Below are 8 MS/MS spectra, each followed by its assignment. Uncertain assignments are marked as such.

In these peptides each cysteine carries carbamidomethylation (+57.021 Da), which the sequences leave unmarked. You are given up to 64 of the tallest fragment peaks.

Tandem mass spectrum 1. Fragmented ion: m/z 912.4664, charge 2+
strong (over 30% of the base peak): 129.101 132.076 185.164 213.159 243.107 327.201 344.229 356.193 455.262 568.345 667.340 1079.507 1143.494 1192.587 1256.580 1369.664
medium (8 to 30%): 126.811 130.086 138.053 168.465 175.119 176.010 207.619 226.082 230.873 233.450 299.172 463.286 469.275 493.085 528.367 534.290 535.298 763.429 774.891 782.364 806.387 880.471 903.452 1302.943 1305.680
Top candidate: VINQILTEMDGM(ox)STKK
Confidence: firm, 99%
Intensity explained: 73%; From protein: Transitional endoplasmic reticulum ATPase (VCP, P55072); Protein's organism: Homo sapiens; Residues whose order the peaks leave open: V1-I2, T7-M9, G11-M12, S13-K16
Matched peaks:
  129.101 y(1)-H2O
  130.086 y(1)-NH3
  185.164 a(2)
  213.159 b(2)
  243.107 internal-NQ
  327.201 b(3)
  356.193 internal-INQ
  455.262 b(4)
  463.286 y(4)
  469.275 internal-INQI
  568.345 b(5)
  667.340 y(6)
  782.364 y(7)
  806.387 y(14)^2+
  880.471 parent-CH4SO^2+
  903.452 parent-H2O^2+
  1079.507 y(10)-CH4SO
  1143.494 y(10)
  1192.587 y(11)-CH4SO
  1256.580 y(11)
  1305.680 y(12)-CH4SO
  1369.664 y(12)

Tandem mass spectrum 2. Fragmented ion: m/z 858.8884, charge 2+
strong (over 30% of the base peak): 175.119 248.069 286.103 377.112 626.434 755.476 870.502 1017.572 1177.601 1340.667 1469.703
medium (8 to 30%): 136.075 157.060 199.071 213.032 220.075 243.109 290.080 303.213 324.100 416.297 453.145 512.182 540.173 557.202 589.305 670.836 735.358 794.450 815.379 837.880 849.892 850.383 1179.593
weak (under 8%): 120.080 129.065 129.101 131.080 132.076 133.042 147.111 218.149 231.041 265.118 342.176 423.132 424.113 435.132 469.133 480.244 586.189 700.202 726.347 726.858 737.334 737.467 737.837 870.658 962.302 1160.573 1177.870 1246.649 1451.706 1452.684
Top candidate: SCEYCFDEPLLKR
Confidence: firm, 99%
Intensity explained: 78%; From protein: Serine/threonine-protein kinase Chk2 (CHEK2, O96017); Protein's organism: Homo sapiens; Residues whose order the peaks leave open: P9-L10
Matched peaks:
  120.080 imm. F
  133.042 imm. C(cam)
  136.075 imm. Y
  175.119 y(1)
  220.075 a(2)
  248.069 b(2)
  290.080 internal-CE
  303.213 y(2)
  324.100 internal-YC
  377.112 b(3)
  416.297 y(3)
  423.132 internal-CFD
  435.132 internal-CEY-H2O
  453.145 internal-CEY
  512.182 a(4)
  540.173 b(4)
  586.189 internal-YCFD
  589.305 y(9)^2+
  626.434 y(5)
  670.836 y(10)^2+
  700.202 b(5)
  726.347 y(11)-H2O^2+
  726.858 y(11)-H2O^2+ M+1
  735.358 y(11)^2+
  737.467 y(6)-H2O
  755.476 y(6)
  815.379 y(12)^2+
  850.383 parent-NH3^2+
  870.502 y(7)
  962.302 b(7)
  1017.572 y(8)
  1160.573 y(9)-NH3
  1177.601 y(9)
  1340.667 y(10)
  1451.706 y(11)-H2O
  1452.684 y(11)-NH3
  1469.703 y(11)

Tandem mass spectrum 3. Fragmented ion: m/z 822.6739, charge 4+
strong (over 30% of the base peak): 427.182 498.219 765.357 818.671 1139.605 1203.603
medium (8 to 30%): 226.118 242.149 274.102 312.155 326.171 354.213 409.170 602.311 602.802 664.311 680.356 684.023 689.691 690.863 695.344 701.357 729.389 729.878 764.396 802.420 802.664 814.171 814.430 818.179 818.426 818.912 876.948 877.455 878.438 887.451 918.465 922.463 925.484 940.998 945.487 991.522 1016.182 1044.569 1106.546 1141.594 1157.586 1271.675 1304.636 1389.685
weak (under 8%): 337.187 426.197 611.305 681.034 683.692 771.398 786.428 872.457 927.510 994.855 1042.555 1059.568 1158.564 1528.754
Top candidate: none found

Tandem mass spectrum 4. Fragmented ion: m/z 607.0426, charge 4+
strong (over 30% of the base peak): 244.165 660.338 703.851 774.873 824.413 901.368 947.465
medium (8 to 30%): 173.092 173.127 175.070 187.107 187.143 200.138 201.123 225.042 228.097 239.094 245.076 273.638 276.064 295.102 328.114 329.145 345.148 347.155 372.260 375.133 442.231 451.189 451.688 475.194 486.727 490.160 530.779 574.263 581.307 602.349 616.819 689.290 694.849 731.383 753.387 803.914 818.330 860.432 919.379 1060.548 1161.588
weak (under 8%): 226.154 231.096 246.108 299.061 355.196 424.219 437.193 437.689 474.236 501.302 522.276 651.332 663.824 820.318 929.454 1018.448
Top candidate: AKCDVDETVSSATLSEETEKPK with an M+1 precursor
Confidence: firm, 99%
Intensity explained: 77%; From protein: TATA-binding protein-associated factor 172 (BTAF1, O14981); Protein's organism: Homo sapiens; Residues whose order the peaks leave open: A1-K2, C3-D4, P21-K22
Matched peaks:
  173.092 internal-AT
  173.127 internal-TV-CO
  175.070 internal-SS
  187.107 internal-VS
  200.138 b(2)
  201.123 internal-TV
  226.154 y(2)-H2O
  228.097 internal-SSA-H2O
  231.096 internal-ET
  244.165 y(2)
  245.076 internal-DE
  246.108 internal-SSA
  276.064 internal-CD
  345.148 b(6)^2+
  347.155 internal-SSAT
  355.196 internal-EKP
  372.260 y(3)
  375.133 internal-CDV
  451.189 b(8)-H2O^2+
  451.688 b(8)-H2O^2+ M+1
  474.236 y(8)^2+
  475.194 b(4)
  490.160 internal-CDVD
  501.302 y(4)
  530.779 y(9)^2+
  574.263 b(5)
  581.307 y(10)^2+
  602.349 y(5)
  616.819 y(11)^2+
  651.332 y(12)-H2O^2+
  660.338 y(12)^2+
  689.290 b(6)
  694.849 y(13)-H2O^2+
  703.851 y(13)^2+
  753.387 y(14)^2+
  803.914 y(15)^2+
  818.330 b(7)
  860.432 y(7)
  901.368 b(8)-H2O
  919.379 b(8)
  929.454 y(8)-H2O
  947.465 y(8)
  1018.448 b(9)
  1060.548 y(9)
  1161.588 y(10)

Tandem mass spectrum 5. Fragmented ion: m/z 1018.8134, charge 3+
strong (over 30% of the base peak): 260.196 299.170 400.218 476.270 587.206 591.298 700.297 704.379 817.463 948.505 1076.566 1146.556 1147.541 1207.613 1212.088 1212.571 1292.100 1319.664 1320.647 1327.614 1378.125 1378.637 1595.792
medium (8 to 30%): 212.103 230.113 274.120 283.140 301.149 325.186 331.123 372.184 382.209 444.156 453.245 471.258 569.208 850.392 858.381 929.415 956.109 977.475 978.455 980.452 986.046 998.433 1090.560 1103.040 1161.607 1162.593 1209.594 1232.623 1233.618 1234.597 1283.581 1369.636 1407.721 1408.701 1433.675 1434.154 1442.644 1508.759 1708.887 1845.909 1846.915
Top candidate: VAQTACMSACQHLSTSLMQMLLDSELK with an M+1 precursor
Confidence: firm, 99%
Intensity explained: 67%; From protein: Exocyst complex component 6 (EXOC6, Q8TAG9); Protein's organism: Homo sapiens; Residues whose order the peaks leave open: V1-Q3, A9-Q11, S16-L17, S24-E25, L26-K27
Matched peaks:
  212.103 internal-QT-H2O
  230.113 internal-QT
  260.196 y(2)
  283.140 internal-AQT-H2O
  299.170 b(3)
  301.149 internal-AQT
  372.184 internal-AQTA
  382.209 b(4)-H2O
  400.218 b(4)
  453.245 b(5)-H2O
  471.258 b(5)
  476.270 y(4)
  591.298 y(5)
  704.379 y(6)
  817.463 y(7)
  858.381 b(16)-H2O^2+
  948.505 y(8)
  1076.566 y(9)
  1103.040 y(19)^2+
  1146.556 y(20)^2+
  1207.613 y(10)
  1212.088 y(21)^2+
  1212.571 y(21)^2+ M+1
  1283.581 y(22)-NH3^2+
  1292.100 y(22)^2+
  1327.614 y(23)^2+
  1369.636 y(24)-NH3^2+
  1378.125 y(24)^2+
  1378.637 y(24)^2+ M+1
  1407.721 y(12)
  1508.759 y(13)
  1595.792 y(14)
  1708.887 y(15)
  1845.909 y(16)
  1846.915 y(16) M+1

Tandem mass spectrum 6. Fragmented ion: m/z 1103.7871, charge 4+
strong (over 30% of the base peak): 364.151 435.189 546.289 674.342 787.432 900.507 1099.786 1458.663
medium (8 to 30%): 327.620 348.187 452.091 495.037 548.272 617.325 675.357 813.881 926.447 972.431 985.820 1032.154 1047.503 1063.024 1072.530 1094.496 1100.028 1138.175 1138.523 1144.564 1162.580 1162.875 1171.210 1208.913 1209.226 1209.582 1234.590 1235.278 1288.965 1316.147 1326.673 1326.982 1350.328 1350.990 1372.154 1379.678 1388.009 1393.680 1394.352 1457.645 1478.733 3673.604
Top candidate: unidentified

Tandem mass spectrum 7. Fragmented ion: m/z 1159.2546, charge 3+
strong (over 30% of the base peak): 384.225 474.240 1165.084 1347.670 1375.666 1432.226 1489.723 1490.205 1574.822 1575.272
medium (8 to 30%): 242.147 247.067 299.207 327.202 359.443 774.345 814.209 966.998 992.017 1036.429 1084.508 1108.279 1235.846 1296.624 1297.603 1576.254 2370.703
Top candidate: none found

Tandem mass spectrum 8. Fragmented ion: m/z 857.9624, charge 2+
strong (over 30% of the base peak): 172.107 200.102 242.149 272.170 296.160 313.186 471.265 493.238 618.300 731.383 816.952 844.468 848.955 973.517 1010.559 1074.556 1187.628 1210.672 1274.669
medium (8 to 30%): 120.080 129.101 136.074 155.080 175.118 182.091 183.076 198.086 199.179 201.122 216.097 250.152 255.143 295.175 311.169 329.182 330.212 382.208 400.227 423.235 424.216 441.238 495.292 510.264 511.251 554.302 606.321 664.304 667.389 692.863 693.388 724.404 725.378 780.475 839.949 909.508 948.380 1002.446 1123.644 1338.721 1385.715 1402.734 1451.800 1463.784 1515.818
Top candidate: QALQSLTELLM(ox)AQPR
Confidence: firm, 99%
Intensity explained: 84%; From protein: Condensin-2 complex subunit D3 (NCAPD3, P42695); Protein's organism: Homo sapiens; Residues whose order the peaks leave open: Q1-A2
Matched peaks:
  172.107 a(2)
  175.118 y(1)
  182.091 b(2)-H2O
  183.076 b(2)-NH3
  198.086 internal-QS-H2O
  200.102 b(2)
  201.122 internal-SL
  216.097 internal-QS
  242.149 internal-LQ
  255.143 y(2)-NH3
  272.170 y(2)
  295.175 b(3)-H2O
  296.160 b(3)-NH3
  311.169 internal-LQS-H2O
  313.186 b(3)
  329.182 internal-LQS
  400.227 y(3)
  423.235 b(4)-H2O
  424.216 b(4)-NH3
  441.238 b(4)
  471.265 y(4)
  510.264 b(5)-H2O
  511.251 b(5)-NH3
  554.302 y(5)-CH4SO
  618.300 y(5)
  667.389 y(6)-CH4SO
  692.863 y(12)-H2O^2+
  724.404 b(7)-H2O
  725.378 b(7)-NH3
  731.383 y(6)
  780.475 y(7)-CH4SO
  844.468 y(7)
  848.955 parent-H2O^2+
  909.508 y(8)-CH4SO
  973.517 y(8)
  1010.559 y(9)-CH4SO
  1074.556 y(9)
  1123.644 y(10)-CH4SO
  1187.628 y(10)
  1210.672 y(11)-CH4SO
  1274.669 y(11)
  1338.721 y(12)-CH4SO
  1385.715 y(12)-NH3
  1402.734 y(12)
  1451.800 y(13)-CH4SO
  1515.818 y(13)

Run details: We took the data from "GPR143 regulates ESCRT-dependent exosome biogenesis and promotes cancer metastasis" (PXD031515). The sample was sourced from Homo sapiens. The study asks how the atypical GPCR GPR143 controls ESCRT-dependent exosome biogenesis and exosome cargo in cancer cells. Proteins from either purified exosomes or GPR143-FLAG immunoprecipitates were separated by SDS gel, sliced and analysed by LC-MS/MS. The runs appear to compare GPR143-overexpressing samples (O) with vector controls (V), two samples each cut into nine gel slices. Analysis was carried out on Q Exactive.